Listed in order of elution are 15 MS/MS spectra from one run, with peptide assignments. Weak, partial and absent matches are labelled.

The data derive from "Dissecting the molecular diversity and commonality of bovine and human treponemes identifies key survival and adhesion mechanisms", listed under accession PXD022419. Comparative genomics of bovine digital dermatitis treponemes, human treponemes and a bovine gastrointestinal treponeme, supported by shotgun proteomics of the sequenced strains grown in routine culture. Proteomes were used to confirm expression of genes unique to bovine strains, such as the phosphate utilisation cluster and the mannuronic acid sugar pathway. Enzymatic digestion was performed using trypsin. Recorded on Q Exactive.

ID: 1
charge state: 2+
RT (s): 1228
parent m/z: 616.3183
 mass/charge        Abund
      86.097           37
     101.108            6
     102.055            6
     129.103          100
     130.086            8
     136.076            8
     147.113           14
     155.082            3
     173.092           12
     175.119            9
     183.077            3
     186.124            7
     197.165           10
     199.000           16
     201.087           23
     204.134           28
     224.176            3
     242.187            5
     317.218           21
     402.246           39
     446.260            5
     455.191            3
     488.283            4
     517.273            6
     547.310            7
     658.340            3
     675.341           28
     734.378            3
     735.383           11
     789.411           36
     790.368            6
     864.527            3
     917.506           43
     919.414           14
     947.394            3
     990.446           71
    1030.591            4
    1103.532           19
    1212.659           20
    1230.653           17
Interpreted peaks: {"y1 +R": 175.12, "y3 +NI": 402.25, "y4 +N[Deamidated]": 517.27, "y6 +GT": 675.34, "y7 +D": 790.37, "y8 +E": 919.41, "y9 +A": 990.45, "y10 +I": 1103.53, "b2 +KI": 242.19, "b2-H2O": 224.18, "a1": 101.11, "imm(L/I)": 86.10, "imm(E)": 102.06}
Candidate: KIAEDGTN[Deamidated]NIR
Probability correct: 98%
Calculated monoisotopic mass: 1230.6204 Da; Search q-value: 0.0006; Source protein: Small ribosomal subunit protein uS8 (rpsH, A0A0B7GXN3)

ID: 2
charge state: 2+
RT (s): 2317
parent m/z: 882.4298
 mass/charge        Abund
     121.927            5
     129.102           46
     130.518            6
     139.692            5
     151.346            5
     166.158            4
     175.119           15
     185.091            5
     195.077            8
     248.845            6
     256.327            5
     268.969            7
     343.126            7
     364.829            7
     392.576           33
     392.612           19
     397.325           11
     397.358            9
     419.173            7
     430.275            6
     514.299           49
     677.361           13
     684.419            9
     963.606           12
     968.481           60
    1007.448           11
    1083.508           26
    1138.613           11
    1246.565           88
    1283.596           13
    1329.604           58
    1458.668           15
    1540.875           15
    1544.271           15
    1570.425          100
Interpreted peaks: {"y1 +R": 175.12, "y4 +PIE": 514.30, "y5 +Y": 677.36, "y7 +YQ": 968.48, "y8 +D": 1083.51, "y9 +Y": 1246.57, "y10-CH4SO": 1329.60}
Candidate: LKQM[Oxidation]YDYQYPIER isolated at M+1
Probability correct: 95%
Calculated monoisotopic mass: 1761.8396 Da; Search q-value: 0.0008; Source protein: Cytoplasmic filament protein A (cfpA, Q9RR47)

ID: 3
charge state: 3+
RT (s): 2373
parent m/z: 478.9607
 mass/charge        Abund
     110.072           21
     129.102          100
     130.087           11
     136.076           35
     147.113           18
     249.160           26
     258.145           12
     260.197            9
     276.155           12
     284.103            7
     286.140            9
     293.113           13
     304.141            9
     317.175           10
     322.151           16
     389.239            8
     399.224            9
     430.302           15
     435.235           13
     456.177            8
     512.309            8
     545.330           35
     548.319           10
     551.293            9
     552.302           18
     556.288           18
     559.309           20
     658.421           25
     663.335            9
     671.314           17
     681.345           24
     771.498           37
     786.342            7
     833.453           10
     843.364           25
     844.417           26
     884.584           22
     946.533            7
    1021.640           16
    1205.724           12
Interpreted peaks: {"y1 +K": 147.11, "y2 +L": 260.20, "y4 +GL": 430.30, "y5 +N[Deamidated]": 545.33, "y6 +I": 658.42, "y7 +I": 771.50, "y8 +I": 884.58, "y9 +H": 1021.64, "y11 +PS": 1205.72, "b5": 551.29, "b5²⁺": 276.16, "b7²⁺ +II": 389.24, "y1-H2O": 129.10, "y1-NH3": 130.09, "IN[Deamidated]G internal": 286.14, "PSH-H2O internal": 304.14, "PSH internal": 322.15, "IIN[Deamidated]G internal": 399.22, "PSHI internal": 435.24, "PSHII internal": 548.32, "imm(H)": 110.07}
Candidate: TKPSHIIIN[Deamidated]GLLK
Probability correct: 99%
Calculated monoisotopic mass: 1433.8606 Da; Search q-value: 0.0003; Source protein: Nitrogen fixation protein (FUT82_15470, A0A0B7GZ60)

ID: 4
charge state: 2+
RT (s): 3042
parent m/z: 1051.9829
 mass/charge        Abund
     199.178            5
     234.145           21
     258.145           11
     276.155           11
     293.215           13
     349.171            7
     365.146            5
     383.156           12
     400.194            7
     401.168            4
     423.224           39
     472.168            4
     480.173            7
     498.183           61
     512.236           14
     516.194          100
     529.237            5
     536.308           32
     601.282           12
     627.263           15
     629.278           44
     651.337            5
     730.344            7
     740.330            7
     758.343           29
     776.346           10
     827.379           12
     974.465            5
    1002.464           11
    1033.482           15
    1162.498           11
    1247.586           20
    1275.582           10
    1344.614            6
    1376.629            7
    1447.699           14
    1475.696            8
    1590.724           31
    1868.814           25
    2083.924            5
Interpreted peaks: {"y2 +SK": 234.15, "y3 +D": 349.17, "y4 +Y": 512.24, "y5 +D": 627.26, "y7 +TV": 827.38, "y11": 1344.61, "b3 +RQD": 400.19, "b4 +E": 529.24, "b7 +AGT": 758.34, "b9 +PF": 1002.46, "b10 +C[Carbamidomethyl]": 1162.50, "b11 +I": 1275.58, "b12 +T": 1376.63, "b13 +V": 1475.70, "b14 +D": 1590.72, "b16 +YD": 1868.81, "b7-H2O": 740.33, "a7": 730.34, "a9": 974.47, "a11": 1247.59, "a13": 1447.70}
Candidate: RQDEAGTPFC[Carbamidomethyl]ITVDYDSK isolated at M+1
Probability correct: 99%
Calculated monoisotopic mass: 2100.9422 Da; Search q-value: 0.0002

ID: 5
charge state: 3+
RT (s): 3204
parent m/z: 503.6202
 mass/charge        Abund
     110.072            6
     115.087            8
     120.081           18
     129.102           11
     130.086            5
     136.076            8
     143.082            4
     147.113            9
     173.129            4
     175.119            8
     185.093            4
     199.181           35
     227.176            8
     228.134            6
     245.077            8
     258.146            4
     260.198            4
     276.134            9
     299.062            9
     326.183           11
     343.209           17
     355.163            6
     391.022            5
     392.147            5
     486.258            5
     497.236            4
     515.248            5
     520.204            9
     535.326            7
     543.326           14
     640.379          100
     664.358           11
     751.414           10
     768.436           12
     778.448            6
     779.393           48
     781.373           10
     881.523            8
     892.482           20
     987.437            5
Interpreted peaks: {"y1 +R": 175.12, "y3 +PA": 343.21, "y5 +SI": 543.33, "y6 +P": 640.38, "y7 +Q": 768.44, "y8 +I": 881.52, "b2 +AA": 143.08, "b6": 515.25, "y3-NH3": 326.18, "y7-NH3": 751.41, "b6-H2O": 497.24, "a2": 115.09, "PS internal": 185.09, "IL-CO internal": 199.18, "IL internal": 227.18, "GSI internal": 258.15}
Candidate: AAN[Deamidated]GSILIQPSIPAR
Probability correct: 95%
Calculated monoisotopic mass: 1507.8358 Da; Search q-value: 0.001; Source protein: Glycosyl hydrolase family 38 N-terminal domain protein (TPHV1_50138, A0A0B7GWH8)

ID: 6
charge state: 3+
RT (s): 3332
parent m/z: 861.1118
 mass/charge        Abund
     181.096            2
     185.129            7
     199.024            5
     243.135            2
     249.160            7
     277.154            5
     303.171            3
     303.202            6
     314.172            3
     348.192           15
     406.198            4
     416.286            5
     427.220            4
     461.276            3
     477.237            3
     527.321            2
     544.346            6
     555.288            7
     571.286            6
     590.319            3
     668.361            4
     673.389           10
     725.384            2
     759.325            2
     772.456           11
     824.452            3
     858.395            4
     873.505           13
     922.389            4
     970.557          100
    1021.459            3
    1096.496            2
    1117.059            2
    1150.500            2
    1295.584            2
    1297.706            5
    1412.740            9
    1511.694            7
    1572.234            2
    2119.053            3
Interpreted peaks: {"y3 +GVK": 303.20, "y4 +I": 416.29, "y5 +Q": 544.35, "y6 +E": 673.39, "y7 +V": 772.46, "y8 +T": 873.51, "y9 +P": 970.56, "y13": 1297.71, "y14 +N[Deamidated]": 1412.74, "b2 +AI": 185.13, "b3 +Y": 348.19, "b4 +L": 461.28, "b5 +E": 590.32, "b14": 1511.69, "y5-NH3": 527.32, "LE internal": 243.14, "IY-CO internal": 249.16, "IY internal": 277.15, "YLE internal": 406.20, "PTVE internal": 427.22, "PTVEQI internal": 668.36}
Candidate: AIYLEYTGEKN[Deamidated]GGNVPTVEQIGVK isolated at M+1
Probability correct: 90%
Calculated monoisotopic mass: 2579.3119 Da; Source protein: Restriction endonuclease subunit M (FUT82_14570, A0AAE6IVJ0)

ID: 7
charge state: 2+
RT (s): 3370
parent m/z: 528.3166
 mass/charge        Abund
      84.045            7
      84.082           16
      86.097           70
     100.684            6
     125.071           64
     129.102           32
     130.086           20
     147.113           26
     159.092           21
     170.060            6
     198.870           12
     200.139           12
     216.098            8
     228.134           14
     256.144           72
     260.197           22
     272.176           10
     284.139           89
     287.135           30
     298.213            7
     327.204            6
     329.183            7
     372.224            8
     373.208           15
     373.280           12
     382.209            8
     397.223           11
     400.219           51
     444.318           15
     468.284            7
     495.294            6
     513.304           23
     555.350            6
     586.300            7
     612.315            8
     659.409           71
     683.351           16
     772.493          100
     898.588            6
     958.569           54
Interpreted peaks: {"y1 +K": 147.11, "y2 +L": 260.20, "y3 +L": 373.28, "y4 +A": 444.32, "y6 +SQ": 659.41, "y7 +I": 772.49, "y8 +W": 958.57, "b2 +PW": 284.14, "b3 +I": 397.22, "b5 +SQ": 612.32, "b6 +A": 683.35, "y1-H2O": 129.10, "y1-NH3": 130.09, "y5-NH3": 555.35, "a2": 256.14, "SQ internal": 216.10, "SQA internal": 287.14, "ALL internal": 298.21, "ISQ internal": 329.18, "ISQA internal": 400.22, "imm(Q-NH3)": 84.05, "imm(K-NH3)": 84.08, "imm(L/I)": 86.10, "imm(W)": 159.09}
Candidate: PWISQALLK
Probability correct: 99%
Calculated monoisotopic mass: 1054.6175 Da; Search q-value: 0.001; Source protein: 2-C-methyl-D-erythritol 4-phosphate cytidylyltransferase (FUT82_12315, A0A0B7GS23)

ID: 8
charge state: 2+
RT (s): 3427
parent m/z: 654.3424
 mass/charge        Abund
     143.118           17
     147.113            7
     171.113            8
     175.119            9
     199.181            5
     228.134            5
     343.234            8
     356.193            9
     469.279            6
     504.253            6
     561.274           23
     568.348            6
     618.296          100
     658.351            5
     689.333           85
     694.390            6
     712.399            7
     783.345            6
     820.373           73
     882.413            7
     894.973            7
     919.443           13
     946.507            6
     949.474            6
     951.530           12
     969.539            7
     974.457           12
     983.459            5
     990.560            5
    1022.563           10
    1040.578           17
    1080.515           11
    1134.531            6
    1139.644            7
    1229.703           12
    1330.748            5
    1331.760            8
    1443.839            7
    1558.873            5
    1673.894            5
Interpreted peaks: {"y1 +R": 175.12, "y6": 783.35, "y7 +V": 882.41, "y8 +T": 983.46, "y9 +P": 1080.52, "a2": 199.18}
Candidate: LIPTVDFNTMR isolated at M+1
Probability correct: 85%
Calculated monoisotopic mass: 1305.6751 Da; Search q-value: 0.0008; Source protein: DUF2225 domain-containing protein (FUT82_13535, A0A0B7GZ90)

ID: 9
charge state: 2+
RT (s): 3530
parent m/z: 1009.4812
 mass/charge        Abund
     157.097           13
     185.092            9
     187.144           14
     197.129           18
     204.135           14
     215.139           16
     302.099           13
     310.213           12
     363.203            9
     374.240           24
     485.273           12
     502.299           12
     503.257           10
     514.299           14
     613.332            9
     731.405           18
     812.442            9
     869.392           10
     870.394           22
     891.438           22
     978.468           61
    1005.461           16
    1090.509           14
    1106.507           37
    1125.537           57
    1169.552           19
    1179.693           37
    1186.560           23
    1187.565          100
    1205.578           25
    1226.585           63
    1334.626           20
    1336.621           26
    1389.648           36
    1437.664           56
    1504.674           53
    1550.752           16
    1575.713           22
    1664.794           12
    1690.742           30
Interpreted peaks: {"y2 +GK": 204.14, "y4 +GL": 374.24, "y5 +Q": 502.30, "y7 +TQ": 731.41, "y8 +C[Carbamidomethyl]": 891.44, "y9 +S": 978.47, "y10 +F": 1125.54, "y11 +T": 1226.59, "y12 +Y": 1389.65, "y13 +D": 1504.67, "y14 +A": 1575.71, "y15 +N[Deamidated]": 1690.74, "b2 +LT": 215.14, "y5-NH3": 485.27, "y6-NH3": 613.33, "b2-H2O": 197.13, "b3-H2O": 310.21, "a2": 187.14, "N[Deamidated]AD internal": 302.10}
Candidate: LTLN[Deamidated]ADYTFSC[Carbamidomethyl]TQQGLGK
Probability correct: 99%
Calculated monoisotopic mass: 2016.9463 Da; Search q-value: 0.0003

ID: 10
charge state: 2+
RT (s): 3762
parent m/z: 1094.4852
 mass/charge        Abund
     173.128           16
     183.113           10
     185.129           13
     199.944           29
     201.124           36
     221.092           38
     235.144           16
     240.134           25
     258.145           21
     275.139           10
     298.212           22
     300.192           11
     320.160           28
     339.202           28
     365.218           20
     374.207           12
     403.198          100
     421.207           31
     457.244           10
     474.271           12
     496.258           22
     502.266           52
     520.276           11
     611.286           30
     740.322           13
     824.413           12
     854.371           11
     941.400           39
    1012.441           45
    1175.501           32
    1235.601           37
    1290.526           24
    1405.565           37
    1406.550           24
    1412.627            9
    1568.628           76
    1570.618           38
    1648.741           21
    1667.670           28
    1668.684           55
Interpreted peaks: {"y3 +FAK": 365.22, "y4 +M": 496.26, "y5 +D": 611.29, "y6 +E": 740.32, "y7 +N": 854.37, "y8 +S": 941.40, "y9 +A": 1012.44, "y10 +Y": 1175.50, "y11 +D": 1290.53, "y12 +D": 1405.57, "y13 +Y": 1568.63, "b2 +YG": 221.09, "b3 +V": 320.16, "b4 +T": 421.21, "b5 +V": 520.28, "y2-NH3": 201.12, "b4-H2O": 403.20, "b5-H2O": 502.27, "GVT-H2O internal": 240.13, "GVT internal": 258.15, "VTV internal": 300.19}
Candidate: YGVTVVYDDYASNEDMFAK isolated at M+1
Probability correct: 99%
Calculated monoisotopic mass: 2185.9514 Da; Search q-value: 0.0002; Source protein: ABC transporter, solute-binding protein (FUT82_00675, A0A0B7GUI3)

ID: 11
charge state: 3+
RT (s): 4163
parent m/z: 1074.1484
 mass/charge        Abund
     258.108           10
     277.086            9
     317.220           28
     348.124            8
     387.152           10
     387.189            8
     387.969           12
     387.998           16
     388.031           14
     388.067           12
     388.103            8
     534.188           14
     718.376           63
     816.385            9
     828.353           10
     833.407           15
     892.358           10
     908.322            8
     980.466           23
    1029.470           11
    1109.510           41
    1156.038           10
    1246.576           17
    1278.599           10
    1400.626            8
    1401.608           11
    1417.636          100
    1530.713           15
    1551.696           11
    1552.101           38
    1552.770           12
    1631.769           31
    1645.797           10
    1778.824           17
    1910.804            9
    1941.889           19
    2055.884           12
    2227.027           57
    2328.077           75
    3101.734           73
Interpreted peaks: {"y3 +GLK": 317.22, "y7": 718.38, "y8 +D": 833.41, "y9 +F": 980.47, "y10 +E": 1109.51, "y11 +H": 1246.58, "y13 +GN": 1417.64, "y14 +L": 1530.71, "y15 +T": 1631.77, "y15²⁺": 816.39, "y16 +F": 1778.82, "y17 +Y": 1941.89, "y20 +GID": 2227.03, "y21 +T": 2328.08, "b3 +ADA": 258.11, "b4 +E": 387.15, "b5 +M[Oxidation]": 534.19, "b8 +MNI": 892.36, "y13-NH3": 1400.63, "y21-NH3²⁺": 1156.04, "b8-CH4SO": 828.35, "EM[Oxidation] internal": 277.09, "AEM[Oxidation] internal": 348.12, "TGID internal": 387.19}
Candidate: ADAEM[Oxidation]MNITGIDYFTLGNHEFDTGNEGLK isolated at M+1
Probability correct: 95%
Calculated monoisotopic mass: 3218.4172 Da; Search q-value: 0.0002

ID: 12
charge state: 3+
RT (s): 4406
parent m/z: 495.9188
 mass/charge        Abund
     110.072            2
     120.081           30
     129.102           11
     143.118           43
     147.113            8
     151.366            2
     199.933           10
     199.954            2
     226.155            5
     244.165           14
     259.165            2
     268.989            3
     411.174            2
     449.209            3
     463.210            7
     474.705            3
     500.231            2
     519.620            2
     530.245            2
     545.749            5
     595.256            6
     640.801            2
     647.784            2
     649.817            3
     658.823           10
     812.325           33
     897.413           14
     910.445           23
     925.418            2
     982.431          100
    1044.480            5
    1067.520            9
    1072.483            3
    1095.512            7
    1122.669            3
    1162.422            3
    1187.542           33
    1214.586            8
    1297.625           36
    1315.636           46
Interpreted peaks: no ion series assigned
Candidate: not identified

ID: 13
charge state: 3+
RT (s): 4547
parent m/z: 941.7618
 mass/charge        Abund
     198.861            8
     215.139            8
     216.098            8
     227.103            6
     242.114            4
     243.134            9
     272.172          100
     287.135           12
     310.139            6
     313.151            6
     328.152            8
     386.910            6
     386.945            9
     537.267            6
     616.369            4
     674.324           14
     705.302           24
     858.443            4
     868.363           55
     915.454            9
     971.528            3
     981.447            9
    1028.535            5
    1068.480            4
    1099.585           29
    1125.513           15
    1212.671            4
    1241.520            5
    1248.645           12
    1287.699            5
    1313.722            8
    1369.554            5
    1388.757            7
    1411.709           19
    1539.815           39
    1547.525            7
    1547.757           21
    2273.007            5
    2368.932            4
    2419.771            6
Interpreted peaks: {"y2 +PR": 272.17, "y6": 705.30, "y7 +Y": 868.36, "y8 +I": 981.45, "y9 +S": 1068.48, "b11": 915.45, "b12 +I": 1028.54, "b3-H2O": 242.11, "b4-H2O": 313.15, "ASG internal": 216.10, "AASG internal": 287.14}
Candidate: ASTAASGAVQAIMFM[Oxidation]EDGSIYGTC[Carbamidomethyl]DPR isolated at M+1
Probability correct: 55%
Also possible: ASTAASGAVQAIM[Oxidation]FMEDGSIYGTC[Carbamidomethyl]DPR isolated at M+1 (35%)
Source protein: Glutathione hydrolase proenzyme (ggt, A0A0B7GPJ9)

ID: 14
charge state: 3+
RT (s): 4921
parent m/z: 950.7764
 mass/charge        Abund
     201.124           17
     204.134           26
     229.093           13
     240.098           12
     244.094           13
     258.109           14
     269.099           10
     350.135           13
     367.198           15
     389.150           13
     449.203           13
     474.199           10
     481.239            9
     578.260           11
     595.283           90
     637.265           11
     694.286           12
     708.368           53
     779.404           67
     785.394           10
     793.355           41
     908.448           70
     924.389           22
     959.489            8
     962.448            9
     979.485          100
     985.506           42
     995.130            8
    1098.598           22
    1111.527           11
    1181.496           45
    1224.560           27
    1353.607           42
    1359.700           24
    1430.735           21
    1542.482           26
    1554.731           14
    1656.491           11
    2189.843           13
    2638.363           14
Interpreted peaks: {"y2 +GK": 204.13, "y3 +Y": 367.20, "y4 +N": 481.24, "y5 +N": 595.28, "y6 +I": 708.37, "y7 +A": 779.40, "y8 +E": 908.45, "y9 +A": 979.49, "y11 +NM": 1224.56, "y12 +E": 1353.61, "b4": 449.20, "b6 +MG": 637.27, "b7 +G": 694.29, "b8 +V": 793.36, "y5-NH3": 578.26, "SL internal": 201.12, "NN internal": 229.09, "EQ-H2O internal": 240.10, "EN internal": 244.09, "EQ internal": 258.11, "AYD internal": 350.14}
Candidate: VAYDMGGVM[Oxidation]EQVSLENMAEAINNYGK isolated at M+1
Probability correct: 75%
Also possible: VAYDMGGVMEQVSLENM[Oxidation]AEAINNYGK isolated at M+1 (10%)
Source protein: Protein-glutamate methylesterase/protein-glutamine glutaminase (cheB, A0A0B7GRT4)

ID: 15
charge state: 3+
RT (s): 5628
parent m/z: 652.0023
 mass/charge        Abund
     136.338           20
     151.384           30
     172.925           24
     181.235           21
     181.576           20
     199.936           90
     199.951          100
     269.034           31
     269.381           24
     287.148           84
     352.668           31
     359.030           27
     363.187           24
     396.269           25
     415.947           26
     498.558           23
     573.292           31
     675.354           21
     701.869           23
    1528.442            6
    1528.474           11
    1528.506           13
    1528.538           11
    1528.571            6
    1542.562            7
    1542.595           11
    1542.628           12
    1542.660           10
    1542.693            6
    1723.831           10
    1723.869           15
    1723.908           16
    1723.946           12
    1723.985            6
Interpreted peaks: {"y3 +ESK": 363.19, "b5": 573.29, "b5²⁺": 287.15, "b6²⁺ +M": 352.67}
Candidate: HNALHMFLEEVLGVESK isolated at M+1
Probability correct: 35%